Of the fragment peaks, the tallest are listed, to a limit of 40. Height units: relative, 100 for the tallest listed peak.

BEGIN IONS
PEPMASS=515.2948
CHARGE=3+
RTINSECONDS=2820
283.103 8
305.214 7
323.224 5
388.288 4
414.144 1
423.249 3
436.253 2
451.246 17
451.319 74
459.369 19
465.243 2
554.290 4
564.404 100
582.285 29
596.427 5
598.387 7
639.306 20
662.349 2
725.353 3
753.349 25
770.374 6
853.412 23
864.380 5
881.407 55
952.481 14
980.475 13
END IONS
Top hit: RFFMGNQVLK[TMTpro] (prob. 99%)
PTMs: a TMTpro tag on K10; Elemental formula: C65[13C]7H115N17[15N]2O16S; Error: -2.6 ppm; Explained intensity: 86%; Bond coverage: 7 of 9; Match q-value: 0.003; Neutral mass: 1542.863 Da; Order taken from the database: R1-F3
Identified fragments:
ion	m/z
cleaved tag	305.214
a3	423.249
b3	451.246
y1	451.319
a4	554.290
y2	564.404
b4	582.285
b5	639.306
a6	725.353
b6	753.349
a7	853.412
b7-NH3	864.380
b7	881.407
a8	952.481
b8	980.475

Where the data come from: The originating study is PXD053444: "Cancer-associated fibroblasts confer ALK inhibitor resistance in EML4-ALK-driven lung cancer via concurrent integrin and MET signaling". The sample analysed here came from Homo sapiens. The sample: run type: fraction series; extract: whole proteome (no phospho-enrichment); tmt channels: vehicle (DMSO) or ALK inhibitor (AL1), monoculture or coculture with fibroblasts, 4 replicates each; fraction: 20. Enzyme: trypsin. Measured on Q Exactive.